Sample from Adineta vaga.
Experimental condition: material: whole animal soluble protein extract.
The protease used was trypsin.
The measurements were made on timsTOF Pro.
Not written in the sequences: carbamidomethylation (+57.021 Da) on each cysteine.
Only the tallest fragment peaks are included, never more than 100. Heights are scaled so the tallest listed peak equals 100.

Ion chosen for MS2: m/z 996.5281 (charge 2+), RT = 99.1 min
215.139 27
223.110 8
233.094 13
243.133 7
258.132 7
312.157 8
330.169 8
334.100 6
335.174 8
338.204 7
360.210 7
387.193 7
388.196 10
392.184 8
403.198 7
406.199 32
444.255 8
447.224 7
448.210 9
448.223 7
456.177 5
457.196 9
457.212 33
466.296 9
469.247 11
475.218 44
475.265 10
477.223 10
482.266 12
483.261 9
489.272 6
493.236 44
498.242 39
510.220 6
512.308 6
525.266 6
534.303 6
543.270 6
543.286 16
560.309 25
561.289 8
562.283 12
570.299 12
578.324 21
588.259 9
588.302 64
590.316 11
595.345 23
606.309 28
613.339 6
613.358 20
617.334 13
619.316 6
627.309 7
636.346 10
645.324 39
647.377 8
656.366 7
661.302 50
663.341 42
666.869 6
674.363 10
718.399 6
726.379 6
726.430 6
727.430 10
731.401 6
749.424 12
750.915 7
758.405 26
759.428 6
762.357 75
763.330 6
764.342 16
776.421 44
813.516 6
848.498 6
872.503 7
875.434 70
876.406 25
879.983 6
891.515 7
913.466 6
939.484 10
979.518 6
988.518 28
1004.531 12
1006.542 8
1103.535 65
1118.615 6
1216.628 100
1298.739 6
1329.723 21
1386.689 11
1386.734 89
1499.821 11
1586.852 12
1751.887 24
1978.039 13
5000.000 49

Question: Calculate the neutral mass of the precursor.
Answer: 1991.042 Da. Working: subtract the proton mass 1.00728 from the m/z, then multiply by 2.

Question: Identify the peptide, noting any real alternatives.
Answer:
  ELYSLGLIDILTYYGMK, 0.99

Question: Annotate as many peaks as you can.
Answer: y3 at 335.174; y4 at 498.242; y5 at 661.302; y6 at 762.357; y7 at 875.434; y8 at 988.518; y9 at 1103.535; y10 at 1216.628; y11 at 1329.723; y12 at 1386.734; y13 at 1499.821; y14 at 1586.852; b2 at 243.133; b3 at 406.199; b4 at 493.236; b5 at 606.309; b6 at 663.341; b7 at 776.421; b9 at 1004.531; y9-H2O^2 at 543.270; y11-H2O^2 at 656.366; b4-H2O at 475.218; b5-H2O at 588.302; b6-H2O at 645.324; b7-H2O at 758.405; a2 at 215.139; a5 at 578.324

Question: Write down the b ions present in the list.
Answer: b2, b3, b4, b5, b6, b7 and b9.

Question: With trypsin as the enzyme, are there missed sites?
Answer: No site was missed.

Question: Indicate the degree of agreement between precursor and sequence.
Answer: The theoretical value, m/z 996.5236, yields a relative error of +4.6 ppm.